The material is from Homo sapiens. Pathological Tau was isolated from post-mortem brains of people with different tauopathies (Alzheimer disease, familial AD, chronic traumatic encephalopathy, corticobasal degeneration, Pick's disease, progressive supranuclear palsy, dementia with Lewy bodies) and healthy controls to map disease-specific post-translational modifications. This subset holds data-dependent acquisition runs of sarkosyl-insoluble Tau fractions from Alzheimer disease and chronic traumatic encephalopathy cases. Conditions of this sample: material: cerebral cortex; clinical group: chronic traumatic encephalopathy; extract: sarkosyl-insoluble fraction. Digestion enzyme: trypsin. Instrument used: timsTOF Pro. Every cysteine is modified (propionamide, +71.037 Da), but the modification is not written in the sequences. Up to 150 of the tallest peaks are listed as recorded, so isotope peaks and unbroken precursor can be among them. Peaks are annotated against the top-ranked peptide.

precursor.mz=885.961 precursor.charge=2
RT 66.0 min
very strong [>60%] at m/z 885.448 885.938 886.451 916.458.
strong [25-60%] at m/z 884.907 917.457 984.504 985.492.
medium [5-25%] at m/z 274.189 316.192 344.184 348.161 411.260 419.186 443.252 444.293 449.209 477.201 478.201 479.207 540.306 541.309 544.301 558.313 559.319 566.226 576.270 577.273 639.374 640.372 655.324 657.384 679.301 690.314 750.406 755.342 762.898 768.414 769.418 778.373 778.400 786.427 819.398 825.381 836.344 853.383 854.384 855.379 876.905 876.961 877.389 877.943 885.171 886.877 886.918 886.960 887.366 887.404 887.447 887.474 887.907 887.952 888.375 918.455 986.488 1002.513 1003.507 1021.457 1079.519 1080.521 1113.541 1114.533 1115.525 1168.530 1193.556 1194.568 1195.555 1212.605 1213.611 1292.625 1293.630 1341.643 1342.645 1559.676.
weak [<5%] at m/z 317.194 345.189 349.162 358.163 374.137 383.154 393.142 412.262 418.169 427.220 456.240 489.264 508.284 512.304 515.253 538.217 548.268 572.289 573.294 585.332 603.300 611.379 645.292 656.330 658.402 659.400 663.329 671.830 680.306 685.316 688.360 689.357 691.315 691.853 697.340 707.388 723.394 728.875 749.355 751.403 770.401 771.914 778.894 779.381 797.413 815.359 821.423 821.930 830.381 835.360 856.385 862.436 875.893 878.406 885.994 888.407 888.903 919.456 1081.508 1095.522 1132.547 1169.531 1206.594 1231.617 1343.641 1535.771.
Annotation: y5 585.332; y9 985.492; y10 +E 1114.533; y11 +V 1213.611; y12 +E 1342.645; y12 2+ 671.830; b3 +TIT 316.192; b5 +LE 558.313; b6 +V 657.384; b7 +E 786.427; b4-H2O 411.260; b5-H2O 540.306; b6-H2O 639.374; b7-H2O 768.414; precursor-H2O 2+ 876.961; internal TLE 344.184; internal EVE 358.163; internal TLEV 443.252; b3 M+1 317.194; b4-H2O M+1 412.262; b5-H2O M+1 541.309; b5 M+1 559.319; b6-H2O M+1 640.372; b7-H2O M+1 769.418; y9 M+1 986.488; y12 M+1 1343.641
Interpretation: TITLEVEPSDTIEN(-nh3)VK (confidence 0.35)